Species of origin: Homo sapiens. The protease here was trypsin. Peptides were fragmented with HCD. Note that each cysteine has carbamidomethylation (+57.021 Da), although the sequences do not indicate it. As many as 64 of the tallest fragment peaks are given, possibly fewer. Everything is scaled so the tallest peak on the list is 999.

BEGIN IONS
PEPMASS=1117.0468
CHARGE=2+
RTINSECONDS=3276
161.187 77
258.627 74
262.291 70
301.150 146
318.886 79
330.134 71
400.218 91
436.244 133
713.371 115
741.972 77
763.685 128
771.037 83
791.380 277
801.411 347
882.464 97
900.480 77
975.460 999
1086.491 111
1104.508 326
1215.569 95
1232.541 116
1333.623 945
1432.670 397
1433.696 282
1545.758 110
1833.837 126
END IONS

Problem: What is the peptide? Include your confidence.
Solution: SVNVSSNLVTQEPSPEETSTK
How sure: near certain, 99%

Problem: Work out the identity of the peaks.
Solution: [(975.460, "y9"), (1333.623, "y12"), (1432.670, "y13"), (801.411, "b8"), (1104.508, "y10"), (791.380, "y7"), (301.150, "b3"), (436.244, "y4"), (1833.837, "y17"), (1232.541, "y11"), (1086.491, "y10-H2O"), (1545.758, "y14"), (882.464, "b9-H2O"), (400.218, "b4"), (900.480, "b9")]

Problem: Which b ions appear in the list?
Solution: b3, b4, b8 and b9.

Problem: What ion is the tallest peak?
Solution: The annotation at m/z 975.460 is y9, which stands for the last 9 residues (PSPEETSTK), charge 1+.

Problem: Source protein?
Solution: Zinc finger protein 184 (ZNF184, Q99676), residues 186 to 206.

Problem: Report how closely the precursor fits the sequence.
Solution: Calculated m/z 1117.0452 implies an error of +1.5 ppm.